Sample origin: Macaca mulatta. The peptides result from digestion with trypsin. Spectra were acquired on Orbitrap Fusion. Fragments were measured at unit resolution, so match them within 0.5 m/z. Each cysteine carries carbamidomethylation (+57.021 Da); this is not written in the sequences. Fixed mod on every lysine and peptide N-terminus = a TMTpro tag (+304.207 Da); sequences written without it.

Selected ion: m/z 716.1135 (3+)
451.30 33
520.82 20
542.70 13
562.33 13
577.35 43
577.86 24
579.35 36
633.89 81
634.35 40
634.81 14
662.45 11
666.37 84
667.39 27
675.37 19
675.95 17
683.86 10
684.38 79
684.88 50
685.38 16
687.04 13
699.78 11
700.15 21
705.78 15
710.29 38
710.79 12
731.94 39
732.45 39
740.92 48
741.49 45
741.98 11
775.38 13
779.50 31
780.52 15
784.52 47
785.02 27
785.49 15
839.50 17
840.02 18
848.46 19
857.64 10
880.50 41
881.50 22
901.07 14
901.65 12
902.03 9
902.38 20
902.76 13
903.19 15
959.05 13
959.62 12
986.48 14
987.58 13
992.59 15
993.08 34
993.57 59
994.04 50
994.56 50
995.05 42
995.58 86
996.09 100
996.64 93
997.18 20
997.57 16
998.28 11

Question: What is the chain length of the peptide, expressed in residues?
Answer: It contains 11 residues.

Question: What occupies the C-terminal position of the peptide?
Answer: That is lysine (K).

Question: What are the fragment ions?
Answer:
451.30: y1
579.35: y2
666.37: y3
779.50: y4
880.50: y5
993.57: y6
520.82: b4++
577.35: b5++
633.89: b6++
684.38: b7++
740.92: b8++
784.52: b9++
848.46: b10++
562.33: y2-NH3
710.29: p-H2O+++
667.39: y3 13C
780.52: y4 13C
881.50: y5 13C

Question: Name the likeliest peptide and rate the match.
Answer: SSKELLTLSQK (99%)

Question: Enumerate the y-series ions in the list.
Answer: y1, y2, y3, y4, y5 and y6.